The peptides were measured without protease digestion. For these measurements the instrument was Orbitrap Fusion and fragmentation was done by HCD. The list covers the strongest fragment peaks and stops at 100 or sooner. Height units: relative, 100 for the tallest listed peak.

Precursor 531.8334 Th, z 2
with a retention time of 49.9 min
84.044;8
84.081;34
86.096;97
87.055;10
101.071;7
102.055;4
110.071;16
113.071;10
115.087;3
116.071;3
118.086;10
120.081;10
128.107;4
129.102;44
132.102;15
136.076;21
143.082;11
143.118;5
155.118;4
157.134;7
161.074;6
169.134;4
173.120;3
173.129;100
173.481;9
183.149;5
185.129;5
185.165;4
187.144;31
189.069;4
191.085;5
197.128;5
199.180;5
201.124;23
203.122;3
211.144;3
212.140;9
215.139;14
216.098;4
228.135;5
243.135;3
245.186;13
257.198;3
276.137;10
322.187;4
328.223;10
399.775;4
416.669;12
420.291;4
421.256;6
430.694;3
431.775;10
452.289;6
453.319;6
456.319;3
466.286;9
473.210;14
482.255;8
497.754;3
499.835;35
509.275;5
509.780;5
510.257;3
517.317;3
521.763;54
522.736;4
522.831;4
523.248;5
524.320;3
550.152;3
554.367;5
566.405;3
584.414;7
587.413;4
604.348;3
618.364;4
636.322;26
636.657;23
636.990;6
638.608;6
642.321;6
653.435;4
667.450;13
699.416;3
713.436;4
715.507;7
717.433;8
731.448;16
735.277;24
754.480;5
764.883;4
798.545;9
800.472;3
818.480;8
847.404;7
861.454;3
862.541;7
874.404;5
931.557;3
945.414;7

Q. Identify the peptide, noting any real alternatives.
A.
#1 SLM(+15.99)KKITLL: 99%

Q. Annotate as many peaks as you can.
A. y1 132.102 | y2 245.186 | y5 587.413 | y6 715.507 | y7 862.541 | y7 2+ 431.775 | b2 201.124 | b5 604.348 | b6 717.433 | b7 818.480 | b8 931.557 | b8 2+ 466.286 | y3-H2O 328.223 | y7-CH4SO 798.545 | y7-CH4SO 2+ 399.775 | b6-CH4SO 653.435 | b6-H2O 699.416 | b7-CH4SO 754.480 | b7-H2O 800.472 | a2 173.129 | p-CH4SO 2+ 499.835 | p-H2O 2+ 522.831 | internal KITL 456.319 | internal LM(+15.99)KK 517.317 | immonium K-NH3 84.081 | immonium L/I 86.096

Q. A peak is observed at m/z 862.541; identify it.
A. Ion: y7. m/z: 862.541. Corresponds to the last 7 residues (MKKITLL), charge 1+.

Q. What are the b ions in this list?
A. b2, b5, b6, b7 and b8.

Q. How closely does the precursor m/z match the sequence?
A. The m/z should be 531.8332 in theory, so the error is +0.4 ppm.